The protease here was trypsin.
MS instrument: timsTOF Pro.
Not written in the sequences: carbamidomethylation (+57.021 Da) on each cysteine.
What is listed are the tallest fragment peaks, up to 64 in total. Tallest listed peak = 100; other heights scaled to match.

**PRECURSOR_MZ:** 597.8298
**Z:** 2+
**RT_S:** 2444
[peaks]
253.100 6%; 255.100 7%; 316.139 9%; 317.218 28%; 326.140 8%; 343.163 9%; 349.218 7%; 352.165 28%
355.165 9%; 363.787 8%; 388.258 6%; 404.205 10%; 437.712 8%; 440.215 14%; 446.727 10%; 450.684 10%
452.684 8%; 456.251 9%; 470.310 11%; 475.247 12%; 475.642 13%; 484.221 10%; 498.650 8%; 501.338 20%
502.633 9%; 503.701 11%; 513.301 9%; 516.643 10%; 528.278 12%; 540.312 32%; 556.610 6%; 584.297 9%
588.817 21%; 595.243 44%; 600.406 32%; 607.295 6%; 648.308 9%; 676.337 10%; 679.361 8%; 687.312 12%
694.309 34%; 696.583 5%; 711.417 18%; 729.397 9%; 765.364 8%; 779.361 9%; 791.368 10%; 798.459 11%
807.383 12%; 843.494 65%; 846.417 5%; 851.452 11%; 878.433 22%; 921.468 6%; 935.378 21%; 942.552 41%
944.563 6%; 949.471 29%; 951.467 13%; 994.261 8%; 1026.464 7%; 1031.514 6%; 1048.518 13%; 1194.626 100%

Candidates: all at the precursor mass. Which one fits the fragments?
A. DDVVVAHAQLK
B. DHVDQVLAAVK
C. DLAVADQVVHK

Result: B, DHVDQVLAAVK. Matched b and y fragment ions: 3 for A, 14 for B and 1 for C.

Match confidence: confident, 99%
Interpreted peaks:
843.494,y8
595.243,b5
942.552,y9
694.309,b6
540.312,y10^2
600.406,y6
949.471,b9
317.218,y3
352.165,b3
878.433,b8
588.817,prec-H2O^2
501.338,y5
475.247,b9^2
404.205,b7^2
343.163,int. VDQ
388.258,y4
1031.514,b10-NH3